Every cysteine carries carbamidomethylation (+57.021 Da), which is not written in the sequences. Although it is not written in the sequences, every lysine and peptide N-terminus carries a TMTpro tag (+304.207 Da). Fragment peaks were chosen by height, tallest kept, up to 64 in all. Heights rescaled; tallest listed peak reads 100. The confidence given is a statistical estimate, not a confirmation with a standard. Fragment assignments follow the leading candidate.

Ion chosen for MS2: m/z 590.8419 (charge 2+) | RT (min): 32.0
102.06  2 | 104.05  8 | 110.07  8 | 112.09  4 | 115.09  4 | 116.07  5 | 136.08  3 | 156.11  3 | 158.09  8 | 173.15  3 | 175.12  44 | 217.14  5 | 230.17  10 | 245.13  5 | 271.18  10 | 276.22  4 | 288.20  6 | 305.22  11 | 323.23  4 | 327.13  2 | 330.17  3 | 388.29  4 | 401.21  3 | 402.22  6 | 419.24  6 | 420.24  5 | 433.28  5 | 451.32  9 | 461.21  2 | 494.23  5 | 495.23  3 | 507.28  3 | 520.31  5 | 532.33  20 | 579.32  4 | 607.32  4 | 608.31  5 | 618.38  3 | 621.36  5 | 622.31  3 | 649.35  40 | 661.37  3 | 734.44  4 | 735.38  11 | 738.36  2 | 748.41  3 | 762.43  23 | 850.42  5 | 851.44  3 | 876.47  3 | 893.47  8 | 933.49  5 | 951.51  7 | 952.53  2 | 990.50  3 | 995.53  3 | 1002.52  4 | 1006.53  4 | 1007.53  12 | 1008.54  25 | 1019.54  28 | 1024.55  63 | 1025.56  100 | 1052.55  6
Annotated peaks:
m/z 102.06: E immonium
m/z 104.05: M immonium
m/z 112.09: R-NH3 immonium
m/z 158.09: y1-NH3+
m/z 175.12: y1+
m/z 271.18: y2-NH3+
m/z 288.20: y2+
m/z 305.22: intact tag
m/z 330.17: int SEI
m/z 401.21: int ASEI
m/z 402.22: y3-NH3+
m/z 419.24: y3+
m/z 433.28: b2+
m/z 520.31: b3+
m/z 532.33: y4+
m/z 621.36: a4+
m/z 649.35: b4+
m/z 661.37: y5+
m/z 734.44: a5+
m/z 748.41: y6+
m/z 762.43: b5+
m/z 893.47: b6+
Interpretation: GASEIMLR
Confidence: 0.99
Other candidates: none
PTMs: only the fixed ones; Elemental formula: C44[13C]7H90N12[15N]2O15S; Calculated monoisotopic mass: 1179.6606 Da; Matched intensity: 37%; Bond coverage: 6 of 7; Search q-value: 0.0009; Precursor neutral mass: 1179.669 Da; Residues the ladder does not order: G1-A2

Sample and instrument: The origin of the sample is Mus musculus. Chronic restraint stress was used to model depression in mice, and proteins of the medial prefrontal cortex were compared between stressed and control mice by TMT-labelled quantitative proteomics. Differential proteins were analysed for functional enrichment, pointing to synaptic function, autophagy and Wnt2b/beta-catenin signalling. Experimental condition: material: medial prefrontal cortex. Digest: trypsin. Which instrument? Orbitrap Fusion Lumos.